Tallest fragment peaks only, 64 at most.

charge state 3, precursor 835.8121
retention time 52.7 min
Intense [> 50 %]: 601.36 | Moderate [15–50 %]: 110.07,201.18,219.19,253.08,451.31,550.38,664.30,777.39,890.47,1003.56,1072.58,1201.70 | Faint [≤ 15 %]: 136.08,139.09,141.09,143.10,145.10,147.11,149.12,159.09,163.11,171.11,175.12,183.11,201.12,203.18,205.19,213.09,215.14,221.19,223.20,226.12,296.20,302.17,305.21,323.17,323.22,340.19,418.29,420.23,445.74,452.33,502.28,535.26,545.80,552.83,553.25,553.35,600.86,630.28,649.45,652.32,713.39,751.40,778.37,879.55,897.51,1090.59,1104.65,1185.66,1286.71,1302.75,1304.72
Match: [iTRAQ8plex]-DDELLLSLTPPQTEVVK[iTRAQ8plex]
Conf.: 0.99
Error: -2.2 ppm | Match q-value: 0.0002 | Neutral mass: 2504.414 Da | Stretches of unproven order: P11-Q12, T13-E14
Labelled peaks: 451.31 is y1 | 550.38 is y2 | 649.45 is y3 | 879.55 is y5 | 1104.65 is y7 | 552.83 is y7^2 | 1201.70 is y8 | 601.36 is y8^2 | 1302.75 is y9 | 420.23 is b1 | 535.26 is b2 | 664.30 is b3 | 777.39 is b4 | 890.47 is b5 | 1003.56 is b6 | 1090.59 is b7 | 1304.72 is b9 | 1072.58 is b7-18 | 1185.66 is b8-18 | 1286.71 is b9-18 | 183.11 is int. LS-18 | 201.12 is int. LS | 215.14 is int. LT | 226.12 is int. PQ | 302.17 is int. SLT | 323.17 is int. PPQ | 652.32 is int. PPQTEV

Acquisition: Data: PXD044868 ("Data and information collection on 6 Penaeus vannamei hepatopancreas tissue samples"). Source species: Penaeus vannamei. The sample: material: hepatopancreas; treatment: white spot syndrome virus infection; time: 12 h post infection. Protein digestion was performed with trypsin. Analysis was carried out on Q Exactive HF.